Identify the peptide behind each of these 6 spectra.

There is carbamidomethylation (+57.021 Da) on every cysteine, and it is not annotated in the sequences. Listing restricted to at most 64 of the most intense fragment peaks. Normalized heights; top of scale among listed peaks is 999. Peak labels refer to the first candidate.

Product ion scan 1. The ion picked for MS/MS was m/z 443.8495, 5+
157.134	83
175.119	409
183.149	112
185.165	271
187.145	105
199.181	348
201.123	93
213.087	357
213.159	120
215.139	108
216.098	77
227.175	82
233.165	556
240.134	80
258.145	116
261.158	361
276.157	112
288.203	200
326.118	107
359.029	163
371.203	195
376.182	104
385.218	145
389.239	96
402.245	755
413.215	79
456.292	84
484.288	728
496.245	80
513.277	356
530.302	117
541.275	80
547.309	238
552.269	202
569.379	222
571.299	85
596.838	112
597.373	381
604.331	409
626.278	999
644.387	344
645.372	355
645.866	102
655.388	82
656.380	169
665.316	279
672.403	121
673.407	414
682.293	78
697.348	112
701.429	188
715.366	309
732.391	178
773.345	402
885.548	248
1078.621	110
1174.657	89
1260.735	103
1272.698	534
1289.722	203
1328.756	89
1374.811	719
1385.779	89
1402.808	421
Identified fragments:
- y(1) +R, 175.119
- y(2) +I, 288.203
- y(3) +N, 402.245
- y(4) +Q, 530.302
- b(9), 1078.621
- b(10)^2 +N, 596.838
- b(11) +P, 1289.722
- b(12) +L, 1402.808
- y(3)-NH3, 385.218
- y(4)-NH3, 513.277
- b(10)-H2O, 1174.657
- b(11)-NH3, 1272.698
- b(12)-NH3, 1385.779
- a(12), 1374.811
Suggested sequence: LKHVETLEKNPLPDAQNIR (90%)

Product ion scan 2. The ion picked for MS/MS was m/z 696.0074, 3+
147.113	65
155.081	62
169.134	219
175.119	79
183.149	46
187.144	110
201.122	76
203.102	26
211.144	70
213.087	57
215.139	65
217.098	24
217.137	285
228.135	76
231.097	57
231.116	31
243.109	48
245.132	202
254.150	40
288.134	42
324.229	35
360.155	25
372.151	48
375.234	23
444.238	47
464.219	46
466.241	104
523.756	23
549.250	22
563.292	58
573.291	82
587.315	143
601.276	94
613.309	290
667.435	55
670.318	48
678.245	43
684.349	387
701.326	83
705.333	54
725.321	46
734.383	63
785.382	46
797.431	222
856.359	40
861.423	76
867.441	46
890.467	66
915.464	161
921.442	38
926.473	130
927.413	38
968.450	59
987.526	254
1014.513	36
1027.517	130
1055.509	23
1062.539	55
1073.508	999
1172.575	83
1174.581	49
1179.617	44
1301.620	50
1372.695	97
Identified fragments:
- y(1) +K, 147.113
- y(4) +DMA, 464.219
- y(5) +H, 601.276
- y(7) +FL, 861.423
- y(9) +PD, 1073.508
- y(10) +V, 1172.575
- y(11) +E, 1301.620
- y(16)^2, 921.442
- b(2) +IM, 245.132
- y(2)-NH3, 201.122
- a(2), 217.137
- int PDF, 360.155
- int NQE, 372.151
- int PDFLHD, 725.321
Suggested sequence: IMVQANQEVPDFLHDMAK (90%)

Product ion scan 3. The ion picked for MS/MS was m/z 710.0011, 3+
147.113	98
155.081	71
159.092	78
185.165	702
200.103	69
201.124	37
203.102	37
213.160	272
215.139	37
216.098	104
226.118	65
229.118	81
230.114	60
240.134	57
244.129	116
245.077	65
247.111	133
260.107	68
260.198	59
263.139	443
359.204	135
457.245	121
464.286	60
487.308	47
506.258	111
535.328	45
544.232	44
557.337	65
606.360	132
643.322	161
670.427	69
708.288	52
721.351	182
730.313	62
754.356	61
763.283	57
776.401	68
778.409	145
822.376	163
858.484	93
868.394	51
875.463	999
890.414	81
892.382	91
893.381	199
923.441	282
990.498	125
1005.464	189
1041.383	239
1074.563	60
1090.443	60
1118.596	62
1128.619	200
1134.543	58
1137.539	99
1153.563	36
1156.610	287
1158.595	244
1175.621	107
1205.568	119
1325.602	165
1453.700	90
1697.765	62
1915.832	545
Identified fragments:
- y(1) +K, 147.113
- y(2) +I, 260.198
- y(4) +GF, 464.286
- y(5) +A, 535.328
- y(6) +A, 606.360
- y(8) +GD, 778.409
- y(9) +P, 875.463
- y(10) +D, 990.498
- y(11) +Y, 1153.563
- y(13) +GD, 1325.602
- y(14) +K, 1453.700
- y(16) +DE, 1697.765
- y(18) +SM, 1915.832
- b(2) +LV, 213.160
- a(2), 185.165
- int AAG, 200.103
Suggested sequence: LVSMDEKGDYDPGDAAGFIK (99%)

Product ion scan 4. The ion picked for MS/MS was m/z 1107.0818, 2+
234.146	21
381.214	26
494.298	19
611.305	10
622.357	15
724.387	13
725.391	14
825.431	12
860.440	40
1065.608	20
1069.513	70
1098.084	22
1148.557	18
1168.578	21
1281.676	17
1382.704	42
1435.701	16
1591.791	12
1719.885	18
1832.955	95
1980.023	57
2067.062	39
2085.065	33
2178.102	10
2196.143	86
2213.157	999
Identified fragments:
- y(2) +SK, 234.146
- y(3) +F, 381.214
- y(4) +L, 494.298
- y(6) +GA, 622.357
- y(10), 1148.557
- y(18), 2085.065
- b(9), 1065.608
- b(11) +SE, 1281.676
- b(15), 1719.885
- b(15)^2, 860.440
- b(16) +L, 1832.955
- b(17) +F, 1980.023
- b(18) +S, 2067.062
- precursor-H2O^2, 1098.084
- precursor, 2213.157
Suggested sequence: KPLVINREDSEFYGALFSK (90%)

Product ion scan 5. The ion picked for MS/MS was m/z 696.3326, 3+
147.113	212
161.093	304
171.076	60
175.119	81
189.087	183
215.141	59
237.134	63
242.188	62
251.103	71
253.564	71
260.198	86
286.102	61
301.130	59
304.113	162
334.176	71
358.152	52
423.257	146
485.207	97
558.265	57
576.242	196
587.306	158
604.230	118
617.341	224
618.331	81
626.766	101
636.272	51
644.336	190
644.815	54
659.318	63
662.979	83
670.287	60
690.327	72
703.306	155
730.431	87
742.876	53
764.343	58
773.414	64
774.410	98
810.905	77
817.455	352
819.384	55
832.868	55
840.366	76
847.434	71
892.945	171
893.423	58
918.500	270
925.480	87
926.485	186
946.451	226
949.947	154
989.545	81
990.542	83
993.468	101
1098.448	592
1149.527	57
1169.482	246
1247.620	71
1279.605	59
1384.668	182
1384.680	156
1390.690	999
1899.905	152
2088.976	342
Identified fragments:
- y(1) +K, 147.113
- y(2) +I, 260.198
- y(3) +Y, 423.257
- y(5) +GH, 617.341
- y(6) +L, 730.431
- y(7) +S, 817.455
- y(8) +T, 918.500
- y(9) +A, 989.545
- y(11) +EE, 1247.620
- y(12) +H, 1384.680
- y(14)^2 +HV, 810.905
- y(16)^2 +DY, 949.947
- y(17)^2 +S, 993.468
- b(2) +TS, 189.087
- b(3) +D, 304.113
- b(5) +YH, 604.230
- b(6) +V, 703.306
- b(7) +H, 840.366
- b(8)^2 +E, 485.207
- b(9) +E, 1098.448
- b(10) +A, 1169.482
- b(14)^2, 764.343
- b(15)^2 +H, 832.868
- y(2)-H2O, 242.188
- b(2)-H2O, 171.076
- b(3)-H2O, 286.102
- b(10)-H2O^2, 576.242
- b(11)-H2O^2, 626.766
- b(12)-H2O^2, 670.287
- a(2), 161.093
- precursor-H2O^3, 690.327
- int HV, 237.134
- int YH, 301.130
- int GHY, 358.152
- y(9)+i, 990.542
Suggested sequence: TSDYHVHEEATSLGHYIK (99%)

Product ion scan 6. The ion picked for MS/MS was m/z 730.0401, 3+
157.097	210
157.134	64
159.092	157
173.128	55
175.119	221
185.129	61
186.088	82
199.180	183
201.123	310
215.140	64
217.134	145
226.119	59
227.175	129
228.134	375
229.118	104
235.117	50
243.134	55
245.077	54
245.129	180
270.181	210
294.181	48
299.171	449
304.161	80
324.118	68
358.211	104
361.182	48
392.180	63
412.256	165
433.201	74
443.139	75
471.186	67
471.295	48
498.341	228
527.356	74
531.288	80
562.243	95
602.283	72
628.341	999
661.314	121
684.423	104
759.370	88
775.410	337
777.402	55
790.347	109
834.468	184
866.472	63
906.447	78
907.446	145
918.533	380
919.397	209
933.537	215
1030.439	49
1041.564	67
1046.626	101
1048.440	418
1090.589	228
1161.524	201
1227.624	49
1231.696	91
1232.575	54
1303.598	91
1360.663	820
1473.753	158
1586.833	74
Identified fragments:
- y(1) +R, 175.119
- y(4) +PII, 498.341
- y(5) +W, 684.423
- y(7) +PH, 918.533
- y(11), 1360.663
- y(12) +L, 1473.753
- y(13) +L, 1586.833
- b(2) +ED, 245.077
- b(5) +PFI, 602.283
- b(3)-H2O, 324.118
- b(4)-H2O, 471.186
- int PFI, 358.211
- int PDDD, 443.139
- int PFIL, 471.295
- immonium W, 159.092
Suggested sequence: EDPFILLPDDDPHWPIIR (90%)

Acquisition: Material from Nematostella vectensis was analysed. For digestion, trypsin was used. MS/MS acquired on Q Exactive. Charge deconvolution was applied to those fragments whose charge was readable.